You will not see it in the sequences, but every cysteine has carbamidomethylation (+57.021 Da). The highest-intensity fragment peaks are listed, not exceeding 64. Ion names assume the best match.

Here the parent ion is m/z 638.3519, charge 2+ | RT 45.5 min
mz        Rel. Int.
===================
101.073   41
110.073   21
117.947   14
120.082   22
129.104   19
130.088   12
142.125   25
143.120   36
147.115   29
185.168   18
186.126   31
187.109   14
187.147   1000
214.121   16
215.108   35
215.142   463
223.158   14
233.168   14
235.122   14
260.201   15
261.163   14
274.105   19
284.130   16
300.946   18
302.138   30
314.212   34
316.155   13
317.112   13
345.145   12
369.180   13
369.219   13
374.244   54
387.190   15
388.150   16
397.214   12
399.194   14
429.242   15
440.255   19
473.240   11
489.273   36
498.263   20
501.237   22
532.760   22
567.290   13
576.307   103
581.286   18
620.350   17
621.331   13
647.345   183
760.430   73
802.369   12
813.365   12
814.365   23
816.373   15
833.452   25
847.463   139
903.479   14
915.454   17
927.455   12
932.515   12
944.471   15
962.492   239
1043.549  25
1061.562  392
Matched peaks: 147.12: y(1) +K, 260.20: y(2) +I, 374.24: y(3) +N, 489.27: y(4) +D, 576.31: y(5) +S, 647.35: y(6) +A, 760.43: y(7) +L, 847.46: y(8) +S, 962.49: y(9) +D, 1061.56: y(10) +V, 215.14: b(2) +TI, 314.21: b(3) +V, 429.24: b(4) +D, 129.10: y(1)-18, 130.09: y(1)-17, 473.24: y(9)-17^2, 1043.55: y(10)-18, 498.26: b(5)-18, 187.15: a(2), 274.11: int(ASD), 284.13: int(VDS-18), 302.14: int(VDS), 316.16: int(DSL), 317.11: int(SDN), 387.19: int(DSLA), 388.15: int(ASDN)
Call: TIVDSLASDNIK
Est. probability: 0.99
Modifications: none
Chemical formula: C54H94N14O21
Monoisotopic mass: 1274.6718 Da
Stretches of unproven order: T1-I2

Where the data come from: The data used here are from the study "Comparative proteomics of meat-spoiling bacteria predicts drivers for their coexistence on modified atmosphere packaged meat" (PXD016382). Proteins were proteolysed with trypsin. Instrument: Q Exactive HF-X, HCD.